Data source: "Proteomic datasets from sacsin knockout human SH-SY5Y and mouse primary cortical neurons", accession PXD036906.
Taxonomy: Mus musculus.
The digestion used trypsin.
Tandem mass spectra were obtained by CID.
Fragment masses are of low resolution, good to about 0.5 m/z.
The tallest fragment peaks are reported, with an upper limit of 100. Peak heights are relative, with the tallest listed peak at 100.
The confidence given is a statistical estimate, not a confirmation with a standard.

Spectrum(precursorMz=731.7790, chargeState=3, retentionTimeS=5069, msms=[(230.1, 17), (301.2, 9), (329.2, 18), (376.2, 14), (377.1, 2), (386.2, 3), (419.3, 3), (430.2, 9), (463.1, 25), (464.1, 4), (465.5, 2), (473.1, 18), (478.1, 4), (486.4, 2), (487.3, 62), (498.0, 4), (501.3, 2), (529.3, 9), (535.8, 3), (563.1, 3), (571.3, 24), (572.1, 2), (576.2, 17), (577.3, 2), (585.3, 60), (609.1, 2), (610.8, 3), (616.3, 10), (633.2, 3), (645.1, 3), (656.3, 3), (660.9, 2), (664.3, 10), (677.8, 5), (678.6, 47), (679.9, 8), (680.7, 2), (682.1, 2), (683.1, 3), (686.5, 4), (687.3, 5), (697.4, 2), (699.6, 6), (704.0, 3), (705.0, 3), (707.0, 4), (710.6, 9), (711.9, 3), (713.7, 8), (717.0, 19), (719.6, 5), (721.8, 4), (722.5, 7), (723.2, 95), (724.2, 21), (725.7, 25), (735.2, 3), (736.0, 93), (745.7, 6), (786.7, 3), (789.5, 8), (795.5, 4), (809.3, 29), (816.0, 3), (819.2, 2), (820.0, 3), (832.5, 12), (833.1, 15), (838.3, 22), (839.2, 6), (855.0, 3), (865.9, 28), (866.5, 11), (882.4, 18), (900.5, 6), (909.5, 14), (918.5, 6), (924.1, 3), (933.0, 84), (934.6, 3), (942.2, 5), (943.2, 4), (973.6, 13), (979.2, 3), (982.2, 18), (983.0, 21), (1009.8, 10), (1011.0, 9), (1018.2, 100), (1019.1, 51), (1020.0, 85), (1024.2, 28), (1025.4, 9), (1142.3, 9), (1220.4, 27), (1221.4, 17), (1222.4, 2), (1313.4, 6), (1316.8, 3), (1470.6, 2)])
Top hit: [TMT6plex]-VTVSK[TMT6plex]PVWDFLSK[TMT6plex]
Match probability: 99%
Precursor mass error: -1.2 ppm | Intensity explained: 58% | Bond coverage: 12 of 12 | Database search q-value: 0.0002
Assigned peaks:
329.2: b1
376.2: y1
377.1: y1 M+1
430.2: b2
463.1: y2
464.1: y2 M+1
487.3: b5(2+)
501.3: a3
529.3: b3
535.8: b6(2+)
576.2: y3
577.3: y3 M+1
585.3: b7(2+)
610.8: y8(2+)
616.3: b4
678.6: b8(2+)
723.2: y4
724.2: y4 M+1
725.7: prec-H2O(3+)
736.0: b9(2+)
789.5: y9(2+)
809.3: b10(2+)
833.1: y10(2+)
838.3: y5
839.2: y5 M+1
865.9: b11(2+)
882.4: y11(2+)
909.5: b12(2+)
933.0: y12(2+)
973.6: b5
1024.2: y6
1025.4: y6 M+1
1220.4: y8
1221.4: y8 M+1
1470.6: b9